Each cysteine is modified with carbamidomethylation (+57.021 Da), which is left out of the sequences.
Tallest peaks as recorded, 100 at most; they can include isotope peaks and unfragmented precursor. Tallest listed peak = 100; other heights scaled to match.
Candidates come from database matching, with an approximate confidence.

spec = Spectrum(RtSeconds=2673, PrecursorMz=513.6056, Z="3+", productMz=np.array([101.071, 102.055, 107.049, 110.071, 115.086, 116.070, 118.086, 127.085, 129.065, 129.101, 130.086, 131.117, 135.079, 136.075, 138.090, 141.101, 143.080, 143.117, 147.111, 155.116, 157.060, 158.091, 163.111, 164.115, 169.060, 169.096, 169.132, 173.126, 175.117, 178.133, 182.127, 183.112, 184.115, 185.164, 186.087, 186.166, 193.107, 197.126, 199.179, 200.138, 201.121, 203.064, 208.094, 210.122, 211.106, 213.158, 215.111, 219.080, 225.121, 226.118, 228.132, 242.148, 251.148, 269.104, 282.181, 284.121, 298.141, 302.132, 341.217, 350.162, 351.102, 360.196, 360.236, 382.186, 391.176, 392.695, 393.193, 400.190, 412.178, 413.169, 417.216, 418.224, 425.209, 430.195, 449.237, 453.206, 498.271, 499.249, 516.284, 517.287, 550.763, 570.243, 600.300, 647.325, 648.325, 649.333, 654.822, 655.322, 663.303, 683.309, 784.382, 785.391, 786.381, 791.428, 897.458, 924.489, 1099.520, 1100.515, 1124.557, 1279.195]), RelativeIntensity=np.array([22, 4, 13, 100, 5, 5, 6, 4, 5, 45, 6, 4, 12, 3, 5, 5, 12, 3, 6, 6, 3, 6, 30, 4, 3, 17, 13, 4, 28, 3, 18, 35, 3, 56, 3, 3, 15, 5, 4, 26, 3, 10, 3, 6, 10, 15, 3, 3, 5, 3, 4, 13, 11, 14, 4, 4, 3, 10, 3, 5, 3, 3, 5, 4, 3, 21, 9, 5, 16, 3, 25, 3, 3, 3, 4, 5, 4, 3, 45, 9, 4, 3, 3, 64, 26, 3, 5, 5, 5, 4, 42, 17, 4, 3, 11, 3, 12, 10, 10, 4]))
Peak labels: 101.071 is immonium Q, 110.071 is immonium H, 158.091 is y_1-17, 175.117 is y_1, 185.164 is a_2, 186.087 is internal GQ, 186.166 is a_2 isotope, 200.138 is internal QV-28, 203.064 is internal SD, 213.158 is b_2, 228.132 is internal QV, 242.148 is internal LQ, 251.148 is internal IH, 269.104 is internal HM, 284.121 is internal VSD-18, 302.132 is internal VSD, 341.217 is b_3, 360.196 is y_3, 382.186 is internal IHM, 392.695 is y_7(2+), 393.193 is y_7(2+) isotope, 400.190 is y_4-17, 417.216 is y_4, 449.237 is y_8(2+), 453.206 is internal SDIH, 516.284 is y_5, 517.287 is y_5 isotope, 647.325 is y_6, 648.325 is y_6 isotope, 649.333 is y_6 2nd isotope, 654.822 is y_12-18(2+), 655.322 is y_12-18(2+) isotope, 784.382 is y_7, 785.391 is y_7 isotope, 897.458 is y_8, 1099.520 is y_10, 1100.515 is y_10 isotope
Top hit: VLQVSDIHMVGGQR, 0.99
Modified residues: none | Molecular formula: C65H111N21O20S | Calculated mass: 1537.8035 Da | Precursor error: -5.5 ppm | Matched intensity: 60% | Cleavages seen: 10 of 13 | Observed mass: 1537.795 Da | Order not fixed by the main ion series: V1-L2, S5-D6, G12-Q13

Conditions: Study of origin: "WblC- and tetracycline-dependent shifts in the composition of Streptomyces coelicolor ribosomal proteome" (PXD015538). Species sampled: Streptomyces coelicolor A3(2). The study tests whether the antibiotic-responsive transcription factor WblC (WhiB7) changes the protein composition of ribosomes during tetracycline stress in Streptomyces coelicolor. 70S ribosome fractions from untreated wild type, tetracycline-treated wild type and tetracycline-treated ΔwblC cells were compared by label-free quantitative proteomics. Sample details: strain: A3(2); material: 70S ribosome fraction; genotype: wild type; treatment: untreated. For digestion, trypsin was used. Fragment spectra were generated by HCD and measured on Q Exactive.